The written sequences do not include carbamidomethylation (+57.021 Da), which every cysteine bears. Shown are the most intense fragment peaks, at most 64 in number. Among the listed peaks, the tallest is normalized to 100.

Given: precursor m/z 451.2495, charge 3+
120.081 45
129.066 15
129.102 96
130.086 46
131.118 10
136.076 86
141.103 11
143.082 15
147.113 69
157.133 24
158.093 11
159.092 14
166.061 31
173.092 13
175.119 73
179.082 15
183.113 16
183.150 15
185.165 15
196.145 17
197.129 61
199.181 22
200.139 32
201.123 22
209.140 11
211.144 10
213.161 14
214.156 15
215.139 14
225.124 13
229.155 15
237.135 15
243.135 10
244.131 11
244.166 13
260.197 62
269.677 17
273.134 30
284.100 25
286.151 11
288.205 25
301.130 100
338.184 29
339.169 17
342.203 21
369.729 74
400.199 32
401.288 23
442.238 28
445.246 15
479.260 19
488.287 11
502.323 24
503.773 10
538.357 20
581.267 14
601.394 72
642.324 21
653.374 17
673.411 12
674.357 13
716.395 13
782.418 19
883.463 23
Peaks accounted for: [(175.119, "y1+ +R"), (288.205, "y2+ +L"), (401.288, "y3+ +L"), (269.677, "y4++ +H"), (653.374, "y5+ +D"), (782.418, "y6+ +E"), (883.463, "y7+ +T"), (442.238, "y7++"), (158.093, "y1-NH3+"), (225.124, "b2-NH3+"), (338.184, "b3-H2O+"), (339.169, "b3-NH3+"), (214.156, "a2+"), (445.246, "parent-H2O+++")]
Candidates:
1) QLNLTEDHLLR (prob. 99%)
Modifications: none; Precursor error: +0.8 ppm; Cleavages seen: 7 of 10; Source protein: 1,4-alpha-glucan-branching enzyme (GLC3, A0ABP0BD58); Residues whose order the peaks leave open: Q1-L4

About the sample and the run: The sample analysed here came from Sporothrix sp. Cleavage enzyme: trypsin. The mass spectrometer used was Orbitrap Exploris 480, with HCD as the fragmentation method.